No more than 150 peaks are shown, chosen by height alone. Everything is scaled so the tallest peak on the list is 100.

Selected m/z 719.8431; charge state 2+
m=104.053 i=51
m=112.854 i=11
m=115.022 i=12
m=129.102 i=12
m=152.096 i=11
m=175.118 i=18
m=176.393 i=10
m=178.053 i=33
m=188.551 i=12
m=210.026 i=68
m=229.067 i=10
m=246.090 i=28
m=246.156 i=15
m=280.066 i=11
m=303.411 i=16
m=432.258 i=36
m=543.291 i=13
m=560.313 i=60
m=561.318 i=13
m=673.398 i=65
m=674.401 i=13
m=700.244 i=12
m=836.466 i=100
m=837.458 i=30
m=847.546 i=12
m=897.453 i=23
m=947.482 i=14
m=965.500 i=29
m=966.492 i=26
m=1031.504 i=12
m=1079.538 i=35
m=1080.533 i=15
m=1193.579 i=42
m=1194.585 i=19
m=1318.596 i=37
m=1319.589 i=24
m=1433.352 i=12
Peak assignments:
imm M 104.053
y1 175.118
b2-NH3 229.067
b2 246.090
y2 246.156
y4 432.258
y5-NH3 543.291
y5 560.313
y5 isotope 561.318
y6 673.398
y6 isotope 674.401
y7 836.466
y8-H2O 947.482
y8 965.500
y9 1079.538
y9 isotope 1080.533
y10 1193.579
y10 isotope 1194.585
Putative IDs:
1. MNNNEYIQSVAR - 0.99
PTMs: none
Formula: C59H95N19O21S
Theoretical neutral mass: 1437.6671 Da
Intensity explained: 60%
Bond coverage: 9 of 11
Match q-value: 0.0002
Precursor neutral mass: 1437.672 Da
Residues whose order the peaks leave open: M1-N2, S9-V10

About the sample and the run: The digestion used trypsin. These are HCD spectra acquired on Q Exactive.